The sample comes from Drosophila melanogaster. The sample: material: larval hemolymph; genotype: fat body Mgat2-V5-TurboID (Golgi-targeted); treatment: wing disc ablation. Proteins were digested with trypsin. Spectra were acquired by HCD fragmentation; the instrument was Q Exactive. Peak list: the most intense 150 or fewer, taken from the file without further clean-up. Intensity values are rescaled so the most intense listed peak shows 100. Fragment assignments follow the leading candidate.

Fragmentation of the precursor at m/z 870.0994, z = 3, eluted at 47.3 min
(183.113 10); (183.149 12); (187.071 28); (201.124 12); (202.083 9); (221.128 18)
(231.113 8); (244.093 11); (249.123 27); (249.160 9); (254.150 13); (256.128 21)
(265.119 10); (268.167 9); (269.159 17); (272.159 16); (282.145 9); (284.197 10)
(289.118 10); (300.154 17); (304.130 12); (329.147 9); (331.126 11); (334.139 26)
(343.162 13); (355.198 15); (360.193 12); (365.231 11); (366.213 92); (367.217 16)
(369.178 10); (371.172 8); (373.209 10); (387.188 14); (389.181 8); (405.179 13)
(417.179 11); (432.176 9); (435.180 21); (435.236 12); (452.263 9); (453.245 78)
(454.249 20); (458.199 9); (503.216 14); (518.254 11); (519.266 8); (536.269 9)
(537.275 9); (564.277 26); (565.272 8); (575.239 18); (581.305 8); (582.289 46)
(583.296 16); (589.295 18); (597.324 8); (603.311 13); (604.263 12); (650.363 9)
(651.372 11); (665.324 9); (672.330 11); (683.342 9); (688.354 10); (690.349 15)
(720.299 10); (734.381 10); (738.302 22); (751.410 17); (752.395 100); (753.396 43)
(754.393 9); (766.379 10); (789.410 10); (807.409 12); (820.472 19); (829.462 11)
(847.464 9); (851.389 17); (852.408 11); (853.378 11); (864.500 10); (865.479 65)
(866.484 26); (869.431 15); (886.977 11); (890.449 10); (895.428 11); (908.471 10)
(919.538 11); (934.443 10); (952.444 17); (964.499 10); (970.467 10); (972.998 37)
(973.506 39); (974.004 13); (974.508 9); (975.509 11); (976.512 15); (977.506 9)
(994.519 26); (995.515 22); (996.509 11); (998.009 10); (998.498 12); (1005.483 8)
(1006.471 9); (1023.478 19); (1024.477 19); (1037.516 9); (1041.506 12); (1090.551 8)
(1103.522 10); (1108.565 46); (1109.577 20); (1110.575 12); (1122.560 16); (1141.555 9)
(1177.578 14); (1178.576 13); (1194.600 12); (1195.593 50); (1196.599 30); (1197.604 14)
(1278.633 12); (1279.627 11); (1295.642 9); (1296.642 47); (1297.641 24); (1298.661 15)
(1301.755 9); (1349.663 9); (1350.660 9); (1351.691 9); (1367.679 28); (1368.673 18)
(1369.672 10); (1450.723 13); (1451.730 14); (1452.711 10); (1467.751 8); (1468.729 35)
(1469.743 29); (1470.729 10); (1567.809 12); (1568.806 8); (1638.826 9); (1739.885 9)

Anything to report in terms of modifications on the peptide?
Yes. Present: acetylation on K19.

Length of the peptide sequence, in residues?
Residue count: 24.

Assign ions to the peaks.
752.395 y(6), 366.213 y(3), 453.245 y(4), 865.479 y(7), 1195.593 y(10), 1296.642 y(11), 1108.565 y(9), 582.289 y(5), 753.396 y(6) 13C, 1468.729 y(13), 1196.599 y(10) 13C, 1469.743 y(13) 13C, 1367.679 y(12), 187.071 b(2), 249.123 internal FT, 866.484 y(7) 13C, 564.277 y(5)-H2O, 334.139 b(3), 994.519 y(8), 1297.641 y(11) 13C, 995.515 y(8) 13C, 738.302 b(7)-H2O, 454.249 y(4) 13C, 1109.577 y(9) 13C, 1023.478 b(10)-H2O, 1024.477 b(10)-H2O 13C, 575.239 b(6)-H2O, 1368.673 y(12) 13C, 221.128 internal FT-CO, 589.295 y(10)-H2O++, 300.154 internal K[+42.0106]E, 952.444 b(9)-H2O, 269.159 y(2), 851.389 b(8)-H2O, 272.159 internal TAV, 367.217 y(3) 13C, 583.296 y(5) 13C, 976.512 y(8)-H2O, 1197.604 y(10) 13C2, 1451.730 y(13)-H2O 13C, 387.188 internal K[+42.0106]ES, 1177.578 y(10)-H2O, 254.150 internal TAV-H2O, 1178.576 y(10)-H2O 13C, 1450.723 y(13)-H2O, 1110.575 y(9) 13C2, 1567.809 y(14), 1278.633 y(11)-H2O, 201.124 internal VT, 435.236 y(4)-H2O, 417.179 b(4)-H2O, 331.126 internal SNE, 1279.627 y(11)-H2O 13C, 244.093 internal NE, 996.509 y(8) 13C2, 373.209 internal TAVT, 265.119 internal TY, 734.381 y(6)-H2O, 183.113 internal VT-H2O, 1369.672 y(12) 13C2, 369.178 internal K[+42.0106]ES-H2O, 284.197 internal IK[+42.0106], 1739.885 y(16), 202.083 internal SN, 1350.660 y(12)-NH3, 432.176 internal TSNE, 282.145 internal K[+42.0106]E-H2O, 1349.663 y(12)-H2O, 847.464 y(7)-H2O, 1638.826 y(15), 231.113 internal FT-H2O, 1090.551 y(9)-H2O, 1005.483 b(19)-NH3++, 1568.806 y(14) 13C

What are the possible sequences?
GEFTGTYITAVTATSNEIK[+42.0106]ESPLH
Chance of being right: 0.99

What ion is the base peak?
m/z 752.395 is y(6): the last 6 residues (KESPLH), charge 1+.

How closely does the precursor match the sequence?
From the calculated m/z, 870.0974, an error of +2.3 ppm follows.

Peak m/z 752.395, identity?
m/z 752.395 is identified as y(6), representing the last 6 residues (KESPLH), charge 1+.

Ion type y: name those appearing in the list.
y2, y3, y4, y5, y6, y7, y8, y9, y10, y11, y12, y13, y14, y15 and y16.